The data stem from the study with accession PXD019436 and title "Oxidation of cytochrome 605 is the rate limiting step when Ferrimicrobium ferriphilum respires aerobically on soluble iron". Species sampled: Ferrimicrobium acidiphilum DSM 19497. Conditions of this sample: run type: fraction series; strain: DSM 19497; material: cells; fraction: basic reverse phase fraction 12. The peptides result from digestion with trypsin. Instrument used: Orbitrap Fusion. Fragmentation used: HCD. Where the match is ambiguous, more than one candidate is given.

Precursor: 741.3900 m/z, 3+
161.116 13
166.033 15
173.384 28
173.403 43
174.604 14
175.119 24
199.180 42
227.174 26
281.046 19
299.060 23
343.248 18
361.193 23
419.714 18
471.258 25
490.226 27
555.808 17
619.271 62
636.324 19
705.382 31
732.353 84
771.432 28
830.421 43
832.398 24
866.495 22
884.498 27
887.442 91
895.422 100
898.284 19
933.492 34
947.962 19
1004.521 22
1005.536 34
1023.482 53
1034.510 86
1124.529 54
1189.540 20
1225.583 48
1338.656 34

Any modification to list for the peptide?
No, there is none to report.

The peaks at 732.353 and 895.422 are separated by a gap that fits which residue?
Gap: 163.069 | Match: tyrosine (Y) | Residue mass: 163.063

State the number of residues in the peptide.
It has 20 residues.

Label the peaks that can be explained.
y(1) 175.119
a(2) 199.180
b(2) 227.174
y(4) 490.226
y(5) 619.271
y(6) 732.353
b(8) 771.432
b(9)-H2O 866.495
b(9) 884.498
y(7) 895.422
y(8) 1023.482
y(9) 1124.529
y(10) 1225.583
y(11) 1338.656

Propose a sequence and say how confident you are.
LLADGTTVLLTTQYLEEADR
Estimated confidence: secure

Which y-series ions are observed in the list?
y1, y4, y5, y6, y7, y8, y9, y10 and y11.

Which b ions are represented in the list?
b2, b8 and b9.